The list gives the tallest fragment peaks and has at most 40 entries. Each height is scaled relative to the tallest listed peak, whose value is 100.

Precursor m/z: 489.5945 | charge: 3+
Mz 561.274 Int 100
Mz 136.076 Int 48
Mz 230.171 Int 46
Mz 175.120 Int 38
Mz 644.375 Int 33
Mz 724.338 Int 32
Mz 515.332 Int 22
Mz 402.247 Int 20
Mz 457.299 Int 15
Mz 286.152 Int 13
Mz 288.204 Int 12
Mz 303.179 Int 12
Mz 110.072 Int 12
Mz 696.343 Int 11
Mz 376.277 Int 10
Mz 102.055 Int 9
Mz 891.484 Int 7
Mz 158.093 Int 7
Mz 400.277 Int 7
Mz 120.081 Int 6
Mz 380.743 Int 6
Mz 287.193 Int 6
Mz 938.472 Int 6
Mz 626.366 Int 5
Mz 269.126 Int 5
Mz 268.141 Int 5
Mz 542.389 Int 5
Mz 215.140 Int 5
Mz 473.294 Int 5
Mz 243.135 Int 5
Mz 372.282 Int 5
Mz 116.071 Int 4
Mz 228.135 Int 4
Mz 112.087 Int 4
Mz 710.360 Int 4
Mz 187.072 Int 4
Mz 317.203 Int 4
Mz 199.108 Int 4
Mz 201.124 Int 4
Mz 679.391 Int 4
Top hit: [+229.1629]-SEDYVELVQR [secure]
PTMs: a TMT 6/10/11-plex tag on the N-terminus
Formula: C61[13C]4H104N15[15N]O22
Cleavages seen: 8 of 9
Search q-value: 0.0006
Source protein: Multifunctional procollagen lysine hydroxylase and glycosyltransferase LH3 (PLOD3, O60568)
Location: 441-450
Precursor neutral mass: 1465.762 Da
Residues the ladder does not order: E2-D3
Interpreted peaks:
E immonium: 102.055
R-NH3 immonium: 112.087
Y immonium: 136.076
y1-NH3: 158.093
y1: 175.120
internal EL-CO: 215.140
internal VQ: 228.135
tag ion: 230.171
internal EL: 243.135
y2-NH3: 286.152
y2: 303.179
b1: 317.203
y3: 402.247
y4: 515.332
b3: 561.274
y5-H2O: 626.366
y5: 644.375
a4: 696.343
b4: 724.338

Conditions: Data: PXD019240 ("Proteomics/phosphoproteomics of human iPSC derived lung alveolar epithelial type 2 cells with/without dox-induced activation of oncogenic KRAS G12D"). The material is from Homo sapiens. The sample: strain: iPSC line with NKX2-1 GFP and SFTPC tdTomato reporters; material: iPSC-derived alveolar epithelial type 2 cells; genotype: doxycycline-inducible KRAS G12D in AAVS1; extract: whole proteome; tmt mix: doxycycline vs vehicle. Digested with trypsin. Mass spectrometer used: Q Exactive HF-X. The software merged each recognised isotope cluster into one peak at charge 1.